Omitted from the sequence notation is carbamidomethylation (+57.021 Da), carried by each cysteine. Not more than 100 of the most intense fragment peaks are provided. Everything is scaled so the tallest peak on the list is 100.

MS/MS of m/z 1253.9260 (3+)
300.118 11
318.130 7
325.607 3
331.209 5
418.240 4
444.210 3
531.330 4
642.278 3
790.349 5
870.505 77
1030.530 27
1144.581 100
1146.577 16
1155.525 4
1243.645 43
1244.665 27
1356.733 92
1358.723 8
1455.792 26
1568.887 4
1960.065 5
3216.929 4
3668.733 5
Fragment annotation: 331.209 [y3 +GVR]; 418.240 [y4 +S]; 531.330 [y5 +L]; 870.505 [y8 +PIE]; 1030.530 [y9 +C]; 1144.581 [y10 +N]; 1243.645 [y11 +V]; 1356.733 [y12 +L]; 1455.792 [y13 +V]; 1568.887 [y14 +L]; 318.130 [b3 +TTD]; 790.349 [b7]; 300.118 [b3-18]; 642.278 [b6-17]; 444.210 [int TDLN]
Sequence: TTDLNNMCMFDGYTHYLNLVLVNCPIELSGVR
Probability: 90%
Other contenders: nothing close
Chemical formula: C163H255N43O51S4
Monoisotopic mass: 3758.7565 Da
Explained intensity: 85%
Cleavages seen: 12 of 31
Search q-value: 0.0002
Protein: Urease accessory protein UreH (ureH, Q09067)
Species: Helicobacter pylori
Observed mass: 3758.756 Da

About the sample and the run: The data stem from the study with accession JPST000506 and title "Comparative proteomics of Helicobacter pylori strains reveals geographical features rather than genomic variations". Experimental condition: organism: Helicobacter pylori. The sample was digested using trypsin.